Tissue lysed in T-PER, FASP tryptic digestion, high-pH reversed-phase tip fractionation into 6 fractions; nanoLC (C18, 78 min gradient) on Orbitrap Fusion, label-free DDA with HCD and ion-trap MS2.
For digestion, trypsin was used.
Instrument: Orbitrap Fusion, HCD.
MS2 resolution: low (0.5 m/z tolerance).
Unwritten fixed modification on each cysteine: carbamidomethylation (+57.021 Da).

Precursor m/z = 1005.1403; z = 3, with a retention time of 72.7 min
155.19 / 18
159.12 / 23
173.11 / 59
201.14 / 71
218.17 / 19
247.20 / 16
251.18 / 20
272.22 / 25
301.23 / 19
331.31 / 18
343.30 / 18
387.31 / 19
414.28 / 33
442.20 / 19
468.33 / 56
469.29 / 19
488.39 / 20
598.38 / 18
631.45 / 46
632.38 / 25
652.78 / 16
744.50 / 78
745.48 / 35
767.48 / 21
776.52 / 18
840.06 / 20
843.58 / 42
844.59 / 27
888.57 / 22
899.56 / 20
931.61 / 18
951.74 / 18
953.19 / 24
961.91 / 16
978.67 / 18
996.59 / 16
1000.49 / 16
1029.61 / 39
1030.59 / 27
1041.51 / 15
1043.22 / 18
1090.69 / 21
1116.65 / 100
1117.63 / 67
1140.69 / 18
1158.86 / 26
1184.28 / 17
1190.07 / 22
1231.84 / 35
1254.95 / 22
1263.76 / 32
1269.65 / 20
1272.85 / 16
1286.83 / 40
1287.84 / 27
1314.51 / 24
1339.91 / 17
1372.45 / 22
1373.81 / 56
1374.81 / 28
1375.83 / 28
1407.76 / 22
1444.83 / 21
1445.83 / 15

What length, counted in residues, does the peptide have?
A total of 27 residues.

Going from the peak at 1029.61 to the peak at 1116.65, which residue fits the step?
Gap 87.04: serine (S), residue mass 87.03.

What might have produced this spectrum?
AEADTFM[Oxidation]FEGHDTTASGLSWVLYHLAK 99%

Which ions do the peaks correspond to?
218.17 y2
331.31 y3
468.33 y4
631.45 y5
744.50 y6
843.58 y7
1029.61 y8
1116.65 y9
1286.83 y11
1373.81 y12
1444.83 y13
978.67 y18^2
652.78 y18^3
1043.22 y19^2
1190.07 y21^2
1263.76 y22^2
1314.51 y23^2
201.14 b2
272.22 b3
387.31 b4
488.39 b5
776.52 b14-H2O^2
173.11 a2
159.12 immonium W
469.29 y4 isotope
745.48 y6 isotope
844.59 y7 isotope
1030.59 y8 isotope
1117.63 y9 isotope
1287.84 y11 isotope
1374.81 y12 isotope
1445.83 y13 isotope